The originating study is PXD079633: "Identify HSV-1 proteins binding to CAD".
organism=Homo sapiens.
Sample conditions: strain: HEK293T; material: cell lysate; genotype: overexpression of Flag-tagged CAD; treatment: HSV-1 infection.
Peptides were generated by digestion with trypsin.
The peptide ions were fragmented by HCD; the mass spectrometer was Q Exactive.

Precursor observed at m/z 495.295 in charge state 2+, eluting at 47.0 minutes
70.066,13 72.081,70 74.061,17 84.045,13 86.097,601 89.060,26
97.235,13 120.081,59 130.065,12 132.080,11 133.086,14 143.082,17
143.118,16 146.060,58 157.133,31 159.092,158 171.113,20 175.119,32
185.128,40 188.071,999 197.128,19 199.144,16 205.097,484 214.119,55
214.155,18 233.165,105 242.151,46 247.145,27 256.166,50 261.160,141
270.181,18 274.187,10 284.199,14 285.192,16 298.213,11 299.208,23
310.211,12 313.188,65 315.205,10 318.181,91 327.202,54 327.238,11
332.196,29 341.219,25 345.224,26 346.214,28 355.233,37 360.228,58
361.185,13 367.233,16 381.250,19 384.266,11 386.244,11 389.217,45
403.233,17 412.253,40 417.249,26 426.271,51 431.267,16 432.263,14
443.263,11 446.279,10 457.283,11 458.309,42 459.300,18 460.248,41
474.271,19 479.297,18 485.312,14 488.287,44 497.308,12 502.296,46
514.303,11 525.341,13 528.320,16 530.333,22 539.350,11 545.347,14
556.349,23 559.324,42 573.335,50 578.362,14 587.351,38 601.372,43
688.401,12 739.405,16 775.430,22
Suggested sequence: IFVVAAALW (prob. 99%)
Modified residues: none; Chemical formula: C51H76N10O10; Share of listed intensity explained: 52%; Backbone bonds with an ion: 7 of 8; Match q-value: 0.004; Protein match: Multifunctional protein CAD (CAD, P27708); Organism: Homo sapiens; Neutral mass: 988.575 Da; Termini: one end was not made by the enzyme; Stretches of unproven order: I1-F2
Ion assignments:
72.081,imm. V
86.097,imm. L/I
120.081,imm. F
143.082,int(AA)
143.118,int(VA-CO)
157.133,int(AL-CO)
159.092,imm. W
171.113,int(VA)
185.128,int(AL)
199.144,int(VV)
205.097,y1
214.119,int(AAA)
233.165,a2
242.151,int(VAA)
247.145,int(FV)
256.166,int(AAL)
261.160,b2
270.181,int(VVA)
313.188,int(VAAA)
318.181,y2
327.202,int(AAAL)
341.219,int(VVAA)
346.214,int(FVV)
360.228,b3
389.217,y3
417.249,int(FVVA)
459.300,b4
530.333,b5
601.372,b6